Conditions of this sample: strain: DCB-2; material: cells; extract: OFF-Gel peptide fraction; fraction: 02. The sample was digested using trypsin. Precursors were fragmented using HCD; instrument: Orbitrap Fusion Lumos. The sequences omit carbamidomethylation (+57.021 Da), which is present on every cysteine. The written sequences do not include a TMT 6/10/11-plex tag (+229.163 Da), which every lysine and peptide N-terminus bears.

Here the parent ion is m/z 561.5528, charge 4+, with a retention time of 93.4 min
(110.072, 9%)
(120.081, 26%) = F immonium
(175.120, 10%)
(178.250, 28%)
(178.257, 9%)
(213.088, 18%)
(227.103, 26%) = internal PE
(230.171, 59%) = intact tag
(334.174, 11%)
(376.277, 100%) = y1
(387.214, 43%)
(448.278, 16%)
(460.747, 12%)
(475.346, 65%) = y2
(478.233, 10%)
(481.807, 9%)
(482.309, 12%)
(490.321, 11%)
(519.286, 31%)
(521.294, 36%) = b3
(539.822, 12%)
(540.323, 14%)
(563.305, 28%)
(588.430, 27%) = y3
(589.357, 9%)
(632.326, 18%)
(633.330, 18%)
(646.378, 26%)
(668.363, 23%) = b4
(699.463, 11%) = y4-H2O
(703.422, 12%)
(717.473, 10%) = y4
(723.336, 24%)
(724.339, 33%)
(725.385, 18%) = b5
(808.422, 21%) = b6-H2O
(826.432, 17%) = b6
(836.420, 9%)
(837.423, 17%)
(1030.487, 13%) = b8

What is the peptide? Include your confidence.
1) YGAFGTM(+15.99)GVGEGGPELVK [secure]

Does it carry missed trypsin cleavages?
No missed cleavages.

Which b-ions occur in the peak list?
b3, b4, b5, b6 and b8.

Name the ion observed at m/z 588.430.
The peak at m/z 588.430 is y3: the last 3 residues (LVK), charge 1+.